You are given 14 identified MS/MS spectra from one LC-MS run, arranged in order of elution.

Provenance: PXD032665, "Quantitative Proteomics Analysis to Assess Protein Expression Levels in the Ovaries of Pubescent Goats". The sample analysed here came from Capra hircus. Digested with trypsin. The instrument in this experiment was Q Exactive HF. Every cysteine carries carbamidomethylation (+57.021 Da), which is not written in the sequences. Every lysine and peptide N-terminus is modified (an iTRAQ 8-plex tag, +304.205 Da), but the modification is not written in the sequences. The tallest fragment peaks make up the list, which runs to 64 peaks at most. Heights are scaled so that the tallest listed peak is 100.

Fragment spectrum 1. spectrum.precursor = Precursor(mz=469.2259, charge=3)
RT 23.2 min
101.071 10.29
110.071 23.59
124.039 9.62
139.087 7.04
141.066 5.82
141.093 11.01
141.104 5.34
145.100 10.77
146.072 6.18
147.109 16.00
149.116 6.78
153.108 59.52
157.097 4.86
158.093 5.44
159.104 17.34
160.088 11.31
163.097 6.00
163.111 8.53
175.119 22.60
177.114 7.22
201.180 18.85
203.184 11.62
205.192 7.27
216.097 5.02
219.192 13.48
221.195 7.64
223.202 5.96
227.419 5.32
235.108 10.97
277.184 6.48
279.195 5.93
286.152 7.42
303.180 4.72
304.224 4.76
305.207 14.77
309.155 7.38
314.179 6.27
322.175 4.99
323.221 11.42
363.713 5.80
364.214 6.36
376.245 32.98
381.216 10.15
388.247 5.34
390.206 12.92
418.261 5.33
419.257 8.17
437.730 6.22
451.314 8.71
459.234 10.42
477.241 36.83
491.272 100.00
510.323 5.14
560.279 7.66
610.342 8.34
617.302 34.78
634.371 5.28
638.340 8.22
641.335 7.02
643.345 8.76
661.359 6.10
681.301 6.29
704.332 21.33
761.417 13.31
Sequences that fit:
1. ADFSGM[Oxidation]SSQR 99%
Theoretical neutral mass: 1404.6610 Da
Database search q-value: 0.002
Species: Capra hircus
Order not fixed by the main ion series: G5-M6
Peak labels: 175.12 -> y1 +R, 303.18 -> y2 +Q, 390.21 -> y3 +S, 477.24 -> y4 +S, 681.30 -> y6 +GM[Oxidation], 376.25 -> b1 +A, 491.27 -> b2 +D, 638.34 -> b3 +F, 158.09 -> y1-NH3, 286.15 -> y2-NH3, 459.23 -> y4-H2O, 560.28 -> y5-CH4SO, 704.33 -> y7-CH4SO, 610.34 -> a3, 101.07 -> immonium Q

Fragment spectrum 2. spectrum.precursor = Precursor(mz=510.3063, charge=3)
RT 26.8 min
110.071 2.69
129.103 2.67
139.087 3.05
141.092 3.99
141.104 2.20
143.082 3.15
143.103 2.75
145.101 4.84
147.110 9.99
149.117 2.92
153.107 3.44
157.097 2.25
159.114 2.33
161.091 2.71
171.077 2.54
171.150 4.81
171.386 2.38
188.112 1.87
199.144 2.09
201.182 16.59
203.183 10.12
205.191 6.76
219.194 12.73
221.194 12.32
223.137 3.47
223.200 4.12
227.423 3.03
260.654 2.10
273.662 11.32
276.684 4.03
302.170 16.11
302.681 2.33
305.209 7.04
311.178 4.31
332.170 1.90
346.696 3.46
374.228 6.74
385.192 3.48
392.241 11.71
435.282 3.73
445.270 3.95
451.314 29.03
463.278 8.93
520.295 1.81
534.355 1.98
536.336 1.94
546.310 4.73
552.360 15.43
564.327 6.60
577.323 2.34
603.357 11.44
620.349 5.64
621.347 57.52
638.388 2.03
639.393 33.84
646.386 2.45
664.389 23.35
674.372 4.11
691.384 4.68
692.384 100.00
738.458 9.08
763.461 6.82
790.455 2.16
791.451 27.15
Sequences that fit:
1. SATGAVVSTK 99%
Theoretical neutral mass: 1527.9082 Da
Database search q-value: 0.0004
Order not fixed by the main ion series: none
Peak labels: 451.31 -> y1 +K, 552.36 -> y2 +T, 276.68 -> y2(2+), 639.39 -> y3 +S, 738.46 -> y4 +V, 392.24 -> b1 +S, 463.28 -> b2 +A, 564.33 -> b3 +T, 621.35 -> b4 +G, 692.38 -> b5 +A, 791.45 -> b6 +V, 534.36 -> y2-H2O, 445.27 -> b2-H2O, 546.31 -> b3-H2O, 674.37 -> b5-H2O, 435.28 -> a2, 536.34 -> a3, 664.39 -> a5, 763.46 -> a6, 171.15 -> int(VV-CO), 199.14 -> int(VV), 305.21 -> tag ion

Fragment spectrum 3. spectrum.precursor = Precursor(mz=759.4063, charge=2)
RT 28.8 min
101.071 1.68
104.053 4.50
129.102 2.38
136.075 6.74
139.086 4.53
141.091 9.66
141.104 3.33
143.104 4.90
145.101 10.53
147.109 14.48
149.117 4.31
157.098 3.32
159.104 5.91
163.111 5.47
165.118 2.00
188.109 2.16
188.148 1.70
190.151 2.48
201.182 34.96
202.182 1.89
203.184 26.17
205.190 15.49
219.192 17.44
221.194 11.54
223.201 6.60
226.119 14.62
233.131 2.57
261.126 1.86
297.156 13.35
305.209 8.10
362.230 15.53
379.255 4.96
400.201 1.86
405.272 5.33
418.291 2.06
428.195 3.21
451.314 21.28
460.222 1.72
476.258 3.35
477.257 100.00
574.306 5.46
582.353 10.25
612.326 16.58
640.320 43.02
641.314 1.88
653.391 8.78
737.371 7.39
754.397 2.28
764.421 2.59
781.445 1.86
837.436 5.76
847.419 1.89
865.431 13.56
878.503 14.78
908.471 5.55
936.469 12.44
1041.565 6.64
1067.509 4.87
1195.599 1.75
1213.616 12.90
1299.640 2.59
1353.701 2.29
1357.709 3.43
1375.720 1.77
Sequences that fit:
1. GDYPQAMK 90%
Theoretical neutral mass: 1516.8169 Da
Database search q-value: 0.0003
Order not fixed by the main ion series: none
Peak labels: 451.31 -> y1 +K, 582.35 -> y2 +M, 653.39 -> y3 +A, 781.45 -> y4 +Q, 878.50 -> y5 +P, 1041.57 -> y6 +Y, 362.23 -> b1 +G, 477.26 -> b2 +D, 640.32 -> b3 +Y, 737.37 -> b4 +P, 865.43 -> b5 +Q, 936.47 -> b6 +A, 1067.51 -> b7 +M, 764.42 -> y4-NH3, 847.42 -> b5-H2O, 612.33 -> a3, 837.44 -> a5, 908.47 -> a6, 226.12 -> int(PQ), 297.16 -> int(PQA), 428.20 -> int(PQAM), 101.07 -> immonium Q, 104.05 -> immonium M, 136.08 -> immonium Y, 305.21 -> tag ion

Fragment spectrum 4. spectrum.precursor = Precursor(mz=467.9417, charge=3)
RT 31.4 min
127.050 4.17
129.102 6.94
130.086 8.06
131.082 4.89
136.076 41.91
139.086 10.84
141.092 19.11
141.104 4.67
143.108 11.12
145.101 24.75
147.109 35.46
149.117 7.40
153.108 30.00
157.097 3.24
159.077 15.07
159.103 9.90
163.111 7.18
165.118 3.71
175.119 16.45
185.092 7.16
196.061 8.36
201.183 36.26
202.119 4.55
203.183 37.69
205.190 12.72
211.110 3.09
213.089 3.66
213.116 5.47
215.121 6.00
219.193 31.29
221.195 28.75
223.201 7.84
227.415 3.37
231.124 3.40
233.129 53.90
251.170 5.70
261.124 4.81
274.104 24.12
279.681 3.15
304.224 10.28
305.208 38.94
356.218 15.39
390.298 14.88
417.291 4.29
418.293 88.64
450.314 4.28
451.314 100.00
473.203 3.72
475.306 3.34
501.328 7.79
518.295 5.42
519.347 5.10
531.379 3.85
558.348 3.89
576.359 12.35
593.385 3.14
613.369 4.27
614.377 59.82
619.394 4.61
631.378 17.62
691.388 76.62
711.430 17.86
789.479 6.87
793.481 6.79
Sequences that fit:
1. ITGDPYK 98%
Theoretical neutral mass: 1400.8125 Da
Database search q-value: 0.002
Order not fixed by the main ion series: none
Peak labels: 451.31 -> y1 +K, 614.38 -> y2 +Y, 711.43 -> y3 +P, 356.22 -> y3(2+), 418.29 -> b1 +I, 519.35 -> b2 +T, 576.36 -> b3 +G, 691.39 -> b4 +D, 501.33 -> b2-H2O, 558.35 -> b3-H2O, 390.30 -> a1, 131.08 -> int(TG-CO), 159.08 -> int(TG), 274.10 -> int(TGD), 136.08 -> immonium Y, 305.21 -> tag ion

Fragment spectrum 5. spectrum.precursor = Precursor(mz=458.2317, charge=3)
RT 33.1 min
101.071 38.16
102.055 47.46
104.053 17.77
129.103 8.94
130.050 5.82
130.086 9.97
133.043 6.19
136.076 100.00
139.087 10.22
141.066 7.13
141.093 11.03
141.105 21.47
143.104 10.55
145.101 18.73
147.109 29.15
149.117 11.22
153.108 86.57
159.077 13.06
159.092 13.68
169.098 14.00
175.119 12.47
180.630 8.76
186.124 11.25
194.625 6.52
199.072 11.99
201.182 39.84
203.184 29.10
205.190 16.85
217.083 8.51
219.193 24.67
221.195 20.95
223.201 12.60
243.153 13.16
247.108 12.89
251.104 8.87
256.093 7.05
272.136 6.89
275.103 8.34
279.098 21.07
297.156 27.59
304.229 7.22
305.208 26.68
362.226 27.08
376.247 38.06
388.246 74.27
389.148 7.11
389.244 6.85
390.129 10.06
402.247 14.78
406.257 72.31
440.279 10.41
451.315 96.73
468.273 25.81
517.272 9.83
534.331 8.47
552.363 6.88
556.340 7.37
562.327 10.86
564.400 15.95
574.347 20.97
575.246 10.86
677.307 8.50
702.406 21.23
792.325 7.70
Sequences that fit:
1. YIDCDLNR 90%
Theoretical neutral mass: 1371.6760 Da
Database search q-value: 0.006
Species: Capra hircus
Order not fixed by the main ion series: L6-N7
Peak labels: 175.12 -> y1 +R, 402.25 -> y3 +LN, 517.27 -> y4 +D, 677.31 -> y5 +C, 792.33 -> y6 +D, 468.27 -> b1 +Y, 272.14 -> y2-NH3, 440.28 -> a1, 133.04 -> immonium C(cam), 136.08 -> immonium Y

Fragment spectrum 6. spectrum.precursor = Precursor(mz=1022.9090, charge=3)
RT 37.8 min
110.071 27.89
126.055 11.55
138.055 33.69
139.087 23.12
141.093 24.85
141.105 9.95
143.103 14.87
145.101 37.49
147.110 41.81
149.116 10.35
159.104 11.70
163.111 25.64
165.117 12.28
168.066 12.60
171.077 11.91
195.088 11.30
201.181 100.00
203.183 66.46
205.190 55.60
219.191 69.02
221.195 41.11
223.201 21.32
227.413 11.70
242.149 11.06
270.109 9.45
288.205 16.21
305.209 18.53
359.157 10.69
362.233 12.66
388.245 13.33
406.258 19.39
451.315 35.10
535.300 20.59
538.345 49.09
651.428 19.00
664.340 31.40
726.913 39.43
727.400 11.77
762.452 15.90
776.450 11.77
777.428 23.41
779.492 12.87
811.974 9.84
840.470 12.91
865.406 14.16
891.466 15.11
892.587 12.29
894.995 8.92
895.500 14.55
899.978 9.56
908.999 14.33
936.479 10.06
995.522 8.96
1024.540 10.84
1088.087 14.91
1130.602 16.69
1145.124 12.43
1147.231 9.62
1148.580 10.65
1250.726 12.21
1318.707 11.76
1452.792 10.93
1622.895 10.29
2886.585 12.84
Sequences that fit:
1. TEELNKEVAGHTEQLQISK 99%
Theoretical neutral mass: 3065.7125 Da
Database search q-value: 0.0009
Species: Capra hircus
Order not fixed by the main ion series: K6-E7, T12-Q14
Peak labels: 451.32 -> y1 +K, 538.35 -> y2 +S, 651.43 -> y3 +I, 779.49 -> y4 +Q, 892.59 -> y5 +L, 1250.73 -> y8 +TEQ, 406.26 -> b1 +T, 535.30 -> b2 +E, 664.34 -> b3 +E, 777.43 -> b4 +L, 891.47 -> b5 +N, 1452.79 -> b7 +KE, 726.91 -> b7(2+), 776.45 -> b8(2+) +V, 1622.90 -> b9 +A, 811.97 -> b9(2+), 840.47 -> b10(2+) +G, 909.00 -> b11(2+) +H, 1088.09 -> b14(2+) +TEQ, 762.45 -> y4-NH3, 899.98 -> b11-H2O(2+), 359.16 -> int(TEQ), 110.07 -> immonium H, 305.21 -> tag ion

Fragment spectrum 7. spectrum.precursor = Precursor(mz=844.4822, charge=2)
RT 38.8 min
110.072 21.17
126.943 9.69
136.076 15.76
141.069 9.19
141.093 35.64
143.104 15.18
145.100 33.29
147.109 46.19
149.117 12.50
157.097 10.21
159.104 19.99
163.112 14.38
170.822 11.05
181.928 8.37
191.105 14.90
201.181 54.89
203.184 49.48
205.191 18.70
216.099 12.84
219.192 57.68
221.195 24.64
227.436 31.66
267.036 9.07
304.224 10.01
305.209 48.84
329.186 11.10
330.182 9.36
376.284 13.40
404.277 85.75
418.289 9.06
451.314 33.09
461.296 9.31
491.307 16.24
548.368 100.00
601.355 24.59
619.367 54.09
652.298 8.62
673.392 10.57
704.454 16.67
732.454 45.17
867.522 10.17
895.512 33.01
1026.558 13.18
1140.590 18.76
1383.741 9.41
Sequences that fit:
1. VSQLYMNPK 99%
Theoretical neutral mass: 1686.9588 Da
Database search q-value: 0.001
Order not fixed by the main ion series: none
Peak labels: 451.31 -> y1 +K, 548.37 -> y2 +P, 404.28 -> b1 +V, 491.31 -> b2 +S, 619.37 -> b3 +Q, 732.45 -> b4 +L, 895.51 -> b5 +Y, 1026.56 -> b6 +M, 1140.59 -> b7 +N, 601.36 -> b3-H2O, 376.28 -> a1, 704.45 -> a4, 867.52 -> a5, 136.08 -> immonium Y, 305.21 -> tag ion

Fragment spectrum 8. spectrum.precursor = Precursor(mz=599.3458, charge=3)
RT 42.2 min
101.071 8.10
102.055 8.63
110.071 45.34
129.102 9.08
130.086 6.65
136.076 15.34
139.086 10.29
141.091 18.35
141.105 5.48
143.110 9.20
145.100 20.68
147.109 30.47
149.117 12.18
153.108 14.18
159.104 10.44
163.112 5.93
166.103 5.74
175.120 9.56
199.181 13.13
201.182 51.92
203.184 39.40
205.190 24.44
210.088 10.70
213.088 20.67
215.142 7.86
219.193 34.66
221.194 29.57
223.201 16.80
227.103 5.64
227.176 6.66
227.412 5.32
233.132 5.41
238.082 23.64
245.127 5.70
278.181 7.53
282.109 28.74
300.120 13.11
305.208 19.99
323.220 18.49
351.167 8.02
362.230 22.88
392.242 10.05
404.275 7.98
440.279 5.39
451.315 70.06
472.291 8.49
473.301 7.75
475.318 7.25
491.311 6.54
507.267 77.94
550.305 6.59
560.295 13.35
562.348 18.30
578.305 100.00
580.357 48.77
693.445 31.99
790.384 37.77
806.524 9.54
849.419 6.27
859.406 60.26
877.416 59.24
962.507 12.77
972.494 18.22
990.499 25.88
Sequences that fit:
1. SDAPDSLLLEK 99%
Theoretical neutral mass: 1795.0189 Da
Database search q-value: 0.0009
Order not fixed by the main ion series: P4-D5
Peak labels: 451.32 -> y1 +K, 580.36 -> y2 +E, 693.45 -> y3 +L, 806.52 -> y4 +L, 392.24 -> b1 +S, 507.27 -> b2 +D, 578.31 -> b3 +A, 790.38 -> b5 +PD, 877.42 -> b6 +S, 990.50 -> b7 +L, 562.35 -> y2-H2O, 560.30 -> b3-H2O, 859.41 -> b6-H2O, 972.49 -> b7-H2O, 550.31 -> a3, 849.42 -> a6, 962.51 -> a7, 199.18 -> int(LL-CO), 213.09 -> int(PD), 227.18 -> int(LL), 102.06 -> immonium E

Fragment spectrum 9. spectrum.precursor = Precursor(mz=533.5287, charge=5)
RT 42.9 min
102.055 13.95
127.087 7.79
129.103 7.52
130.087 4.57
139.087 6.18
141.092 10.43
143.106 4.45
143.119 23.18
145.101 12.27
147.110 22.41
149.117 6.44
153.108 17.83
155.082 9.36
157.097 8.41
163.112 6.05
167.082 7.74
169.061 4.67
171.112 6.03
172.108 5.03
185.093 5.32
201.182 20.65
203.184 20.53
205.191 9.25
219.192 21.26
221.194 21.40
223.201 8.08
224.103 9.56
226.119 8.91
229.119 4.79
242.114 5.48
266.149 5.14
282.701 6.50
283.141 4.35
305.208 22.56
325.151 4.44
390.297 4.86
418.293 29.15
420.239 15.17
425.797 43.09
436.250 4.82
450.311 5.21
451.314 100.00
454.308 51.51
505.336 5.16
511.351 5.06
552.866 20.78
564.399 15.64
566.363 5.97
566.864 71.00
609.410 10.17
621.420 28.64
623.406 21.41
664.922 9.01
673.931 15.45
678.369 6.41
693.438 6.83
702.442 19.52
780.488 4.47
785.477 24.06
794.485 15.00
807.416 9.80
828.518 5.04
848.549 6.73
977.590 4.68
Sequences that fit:
1. LKGPQITGPSVEGGLGLK 99%
Theoretical neutral mass: 2662.6150 Da
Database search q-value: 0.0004
Species: Capra hircus
Order not fixed by the main ion series: P4-Q5, P9-S10, G13-L15
Peak labels: 451.31 -> y1 +K, 564.40 -> y2 +L, 282.70 -> y2(2+), 621.42 -> y3 +G, 848.55 -> y6 +GGL, 977.59 -> y7 +E, 418.29 -> b1 +L, 425.80 -> b2(2+) +K, 454.31 -> b3(2+) +G, 566.86 -> b5(2+) +PQ, 623.41 -> b6(2+) +I, 673.93 -> b7(2+) +T, 702.44 -> b8(2+) +G, 794.49 -> b10(2+) +PS, 664.92 -> b7-H2O(2+), 693.44 -> b8-H2O(2+), 785.48 -> b10-H2O(2+), 390.30 -> a1, 127.09 -> int(GP-CO), 155.08 -> int(GP), 157.10 -> int(PS-CO), 167.08 -> int(PS-H2O), 171.11 -> int(GL), 185.09 -> int(PS), 226.12 -> int(PQ), 229.12 -> int(VE), 283.14 -> int(GPQ), 102.06 -> immonium E, 305.21 -> tag ion

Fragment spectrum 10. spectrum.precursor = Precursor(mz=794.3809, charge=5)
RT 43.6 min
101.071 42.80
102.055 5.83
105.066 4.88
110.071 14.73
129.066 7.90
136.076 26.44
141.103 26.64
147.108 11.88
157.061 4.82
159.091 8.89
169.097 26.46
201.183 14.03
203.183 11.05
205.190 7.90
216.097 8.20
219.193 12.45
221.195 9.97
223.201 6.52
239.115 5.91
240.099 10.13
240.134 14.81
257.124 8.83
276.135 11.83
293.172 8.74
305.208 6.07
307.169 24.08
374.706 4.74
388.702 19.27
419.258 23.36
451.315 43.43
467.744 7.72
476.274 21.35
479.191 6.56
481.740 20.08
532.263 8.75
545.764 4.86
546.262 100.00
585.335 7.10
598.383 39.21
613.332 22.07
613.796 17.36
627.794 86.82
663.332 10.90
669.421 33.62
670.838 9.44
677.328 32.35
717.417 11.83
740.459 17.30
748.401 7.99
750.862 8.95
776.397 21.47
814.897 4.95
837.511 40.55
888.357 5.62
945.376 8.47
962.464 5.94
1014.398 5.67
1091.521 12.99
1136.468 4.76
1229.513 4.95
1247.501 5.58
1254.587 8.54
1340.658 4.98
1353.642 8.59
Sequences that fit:
1. GNHYWEYVFQQQPSREECEGSSQPAAFK 99%
Theoretical neutral mass: 3966.8845 Da
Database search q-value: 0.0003
Order not fixed by the main ion series: G1-N2, Q11-Q23
Peak labels: 451.32 -> y1 +K, 598.38 -> y2 +F, 669.42 -> y3 +A, 740.46 -> y4 +A, 837.51 -> y5 +P, 419.26 -> y5(2+), 476.27 -> b2 +GN, 613.33 -> b3 +H, 307.17 -> b3(2+), 776.40 -> b4 +Y, 388.70 -> b4(2+), 962.46 -> b5 +W, 481.74 -> b5(2+), 1091.52 -> b6 +E, 546.26 -> b6(2+), 1254.59 -> b7 +Y, 627.79 -> b7(2+), 1353.64 -> b8 +V, 677.33 -> b8(2+), 750.86 -> b9(2+) +F, 814.90 -> b10(2+) +Q, 585.34 -> a3, 748.40 -> a4, 141.10 -> int(PA-CO), 169.10 -> int(PA), 216.10 -> int(SQ), 240.13 -> int(PAA), 257.12 -> int(QQ), 276.14 -> int(FQ), 479.19 -> int(YWE), 101.07 -> immonium Q, 102.06 -> immonium E, 110.07 -> immonium H, 136.08 -> immonium Y, 159.09 -> immonium W

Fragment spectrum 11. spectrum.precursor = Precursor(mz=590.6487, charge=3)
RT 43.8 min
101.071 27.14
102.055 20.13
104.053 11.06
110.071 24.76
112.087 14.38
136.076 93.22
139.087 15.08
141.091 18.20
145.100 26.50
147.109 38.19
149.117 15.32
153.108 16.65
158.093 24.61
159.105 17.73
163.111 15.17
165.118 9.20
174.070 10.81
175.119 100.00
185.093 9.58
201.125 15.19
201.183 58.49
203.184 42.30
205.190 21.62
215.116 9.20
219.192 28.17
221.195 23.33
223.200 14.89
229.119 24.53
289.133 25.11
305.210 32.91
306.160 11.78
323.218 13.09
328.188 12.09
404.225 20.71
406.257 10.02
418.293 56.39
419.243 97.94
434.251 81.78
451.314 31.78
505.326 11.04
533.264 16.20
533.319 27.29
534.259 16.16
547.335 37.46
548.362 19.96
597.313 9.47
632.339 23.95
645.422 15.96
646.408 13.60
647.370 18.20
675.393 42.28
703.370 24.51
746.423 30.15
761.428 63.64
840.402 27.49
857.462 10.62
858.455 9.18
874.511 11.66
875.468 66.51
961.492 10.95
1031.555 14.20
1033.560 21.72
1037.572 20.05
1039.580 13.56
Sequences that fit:
1. LEQYTQAVETAGR 99%
Theoretical neutral mass: 1768.9262 Da
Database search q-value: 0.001
Order not fixed by the main ion series: Y4-Q6, T10-G12
Peak labels: 175.12 -> y1 +R, 404.23 -> y4 +TAG, 533.26 -> y5 +E, 632.34 -> y6 +V, 703.37 -> y7 +A, 418.29 -> b1 +L, 547.34 -> b2 +E, 675.39 -> b3 +Q, 158.09 -> y1-NH3, 215.12 -> y2-NH3, 101.07 -> immonium Q, 102.06 -> immonium E, 112.09 -> immonium R-NH3, 136.08 -> immonium Y, 305.21 -> tag ion

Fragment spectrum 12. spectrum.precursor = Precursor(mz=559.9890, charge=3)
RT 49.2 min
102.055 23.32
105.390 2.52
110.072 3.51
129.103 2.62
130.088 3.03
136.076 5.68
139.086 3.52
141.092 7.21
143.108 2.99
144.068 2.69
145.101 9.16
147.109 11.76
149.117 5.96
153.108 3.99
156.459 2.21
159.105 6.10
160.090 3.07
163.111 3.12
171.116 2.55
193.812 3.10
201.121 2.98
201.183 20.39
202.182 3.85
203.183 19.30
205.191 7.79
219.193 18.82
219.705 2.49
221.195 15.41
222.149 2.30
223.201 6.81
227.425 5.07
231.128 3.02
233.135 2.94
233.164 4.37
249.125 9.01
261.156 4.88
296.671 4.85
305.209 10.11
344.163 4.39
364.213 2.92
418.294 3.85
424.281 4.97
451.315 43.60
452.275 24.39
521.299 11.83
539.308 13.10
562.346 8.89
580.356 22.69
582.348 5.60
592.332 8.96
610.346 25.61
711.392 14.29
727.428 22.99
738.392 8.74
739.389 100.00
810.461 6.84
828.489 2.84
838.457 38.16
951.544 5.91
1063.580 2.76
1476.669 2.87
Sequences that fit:
1. FSAEVIFEK 99%
Theoretical neutral mass: 1676.9599 Da
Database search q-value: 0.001
Order not fixed by the main ion series: none
Peak labels: 451.32 -> y1 +K, 580.36 -> y2 +E, 727.43 -> y3 +F, 364.21 -> y3(2+), 452.28 -> b1 +F, 539.31 -> b2 +S, 610.35 -> b3 +A, 739.39 -> b4 +E, 838.46 -> b5 +V, 951.54 -> b6 +I, 562.35 -> y2-H2O, 521.30 -> b2-H2O, 592.33 -> b3-H2O, 424.28 -> a1, 582.35 -> a3, 711.39 -> a4, 810.46 -> a5, 233.16 -> int(IF-CO), 261.16 -> int(IF), 102.06 -> immonium E, 305.21 -> tag ion

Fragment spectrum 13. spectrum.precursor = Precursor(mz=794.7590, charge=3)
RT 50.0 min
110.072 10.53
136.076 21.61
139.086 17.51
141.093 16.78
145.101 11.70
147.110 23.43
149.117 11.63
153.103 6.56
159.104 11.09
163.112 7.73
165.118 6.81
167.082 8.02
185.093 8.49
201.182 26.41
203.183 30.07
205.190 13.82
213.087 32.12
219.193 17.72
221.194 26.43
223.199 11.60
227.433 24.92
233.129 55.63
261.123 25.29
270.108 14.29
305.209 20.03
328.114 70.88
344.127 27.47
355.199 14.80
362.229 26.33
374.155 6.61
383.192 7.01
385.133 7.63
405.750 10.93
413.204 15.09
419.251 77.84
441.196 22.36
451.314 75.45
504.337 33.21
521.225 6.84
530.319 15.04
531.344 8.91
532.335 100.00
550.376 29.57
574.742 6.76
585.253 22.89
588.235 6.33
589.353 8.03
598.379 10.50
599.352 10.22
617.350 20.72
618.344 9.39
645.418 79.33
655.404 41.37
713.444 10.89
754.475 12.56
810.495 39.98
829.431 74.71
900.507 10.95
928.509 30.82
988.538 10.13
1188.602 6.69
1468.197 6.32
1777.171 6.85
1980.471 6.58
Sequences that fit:
1. GPASPDVPYPDDLVGFK 99%
Theoretical neutral mass: 2381.2728 Da
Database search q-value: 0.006
Species: Capra hircus
Order not fixed by the main ion series: P2-A3, P5-D6, P8-Y9, P10-L13
Peak labels: 451.31 -> y1 +K, 598.38 -> y2 +F, 655.40 -> y3 +G, 754.48 -> y4 +V, 362.23 -> b1 +G, 530.32 -> b3 +PA, 617.35 -> b4 +S, 829.43 -> b6 +PD, 928.51 -> b7 +V, 1188.60 -> b9 +PY, 599.35 -> b4-H2O, 589.35 -> a4, 441.20 -> int(PDDL), 136.08 -> immonium Y, 305.21 -> tag ion

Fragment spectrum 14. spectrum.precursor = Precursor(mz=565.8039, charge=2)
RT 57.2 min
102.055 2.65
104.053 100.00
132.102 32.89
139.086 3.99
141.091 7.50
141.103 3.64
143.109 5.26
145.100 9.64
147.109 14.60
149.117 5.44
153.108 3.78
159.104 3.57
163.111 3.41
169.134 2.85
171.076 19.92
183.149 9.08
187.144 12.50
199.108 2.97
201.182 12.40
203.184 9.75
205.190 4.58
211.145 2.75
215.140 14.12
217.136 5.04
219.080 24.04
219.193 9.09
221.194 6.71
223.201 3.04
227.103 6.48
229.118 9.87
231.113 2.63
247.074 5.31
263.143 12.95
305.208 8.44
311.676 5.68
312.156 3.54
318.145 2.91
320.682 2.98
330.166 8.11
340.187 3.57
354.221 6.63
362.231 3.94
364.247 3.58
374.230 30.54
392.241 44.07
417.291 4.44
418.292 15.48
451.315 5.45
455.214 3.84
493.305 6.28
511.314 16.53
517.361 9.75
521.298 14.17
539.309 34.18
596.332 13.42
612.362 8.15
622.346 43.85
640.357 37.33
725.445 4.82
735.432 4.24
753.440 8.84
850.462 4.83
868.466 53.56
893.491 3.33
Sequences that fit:
1. SFTLDMI 99%
Theoretical neutral mass: 1129.5996 Da
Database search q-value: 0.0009
Order not fixed by the main ion series: none
Peak labels: 132.10 -> y1 +I, 263.14 -> y2 +M, 392.24 -> b1 +S, 539.31 -> b2 +F, 640.36 -> b3 +T, 753.44 -> b4 +L, 868.47 -> b5 +D, 521.30 -> b2-H2O, 622.35 -> b3-H2O, 735.43 -> b4-H2O, 850.46 -> b5-H2O, 364.25 -> a1, 511.31 -> a2, 612.36 -> a3, 725.45 -> a4, 187.14 -> int(TL-CO), 215.14 -> int(TL), 219.08 -> int(DM-CO), 229.12 -> int(LD), 247.07 -> int(DM), 312.16 -> int(TLD-H2O), 330.17 -> int(TLD), 104.05 -> immonium M, 305.21 -> tag ion